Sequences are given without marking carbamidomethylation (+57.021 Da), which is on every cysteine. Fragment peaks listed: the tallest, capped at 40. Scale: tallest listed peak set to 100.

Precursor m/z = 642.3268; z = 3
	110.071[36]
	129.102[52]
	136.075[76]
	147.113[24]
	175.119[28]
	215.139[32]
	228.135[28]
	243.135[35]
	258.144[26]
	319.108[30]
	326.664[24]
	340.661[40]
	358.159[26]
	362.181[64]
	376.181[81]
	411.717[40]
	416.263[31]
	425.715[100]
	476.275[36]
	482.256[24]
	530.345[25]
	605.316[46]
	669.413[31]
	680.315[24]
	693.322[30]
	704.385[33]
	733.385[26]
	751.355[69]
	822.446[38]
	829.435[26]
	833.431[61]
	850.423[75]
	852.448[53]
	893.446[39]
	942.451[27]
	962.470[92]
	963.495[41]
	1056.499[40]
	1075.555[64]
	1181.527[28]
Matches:
#1 LEHYHAVIEEVEISEK, 99%
Calculated mass: 1923.9578 Da | Bonds covered: 10 of 15 | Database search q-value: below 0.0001 | Species: Toxoplasma gondii | Residues the ladder does not order: L1-E2, H3-H5, I13-E15
Peak assignments: {"imm H": 110.071, "y1-H2O+": 129.102, "imm Y": 136.075, "y1+": 147.113, "a2+": 215.139, "b2+": 243.135, "y2-H2O+": 258.144, "b5++": 340.661, "EEV internal": 358.159, "b3-H2O+": 362.181, "b6++": 376.181, "b7++": 425.715, "y4+": 476.275, "b8++": 482.256, "y5+": 605.316, "b5+": 680.315, "y6+": 704.385, "b6+": 751.355, "y7+": 833.431, "b7+": 850.423, "y8+": 962.470, "y9+": 1075.555}

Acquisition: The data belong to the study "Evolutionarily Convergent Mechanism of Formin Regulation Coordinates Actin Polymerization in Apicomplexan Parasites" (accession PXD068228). This sample is of Toxoplasma gondii ME49 origin. Sample details: strain: ME49; extract: in-gel tryptic digest. The peptides result from digestion with trypsin. Which instrument? Orbitrap Eclipse.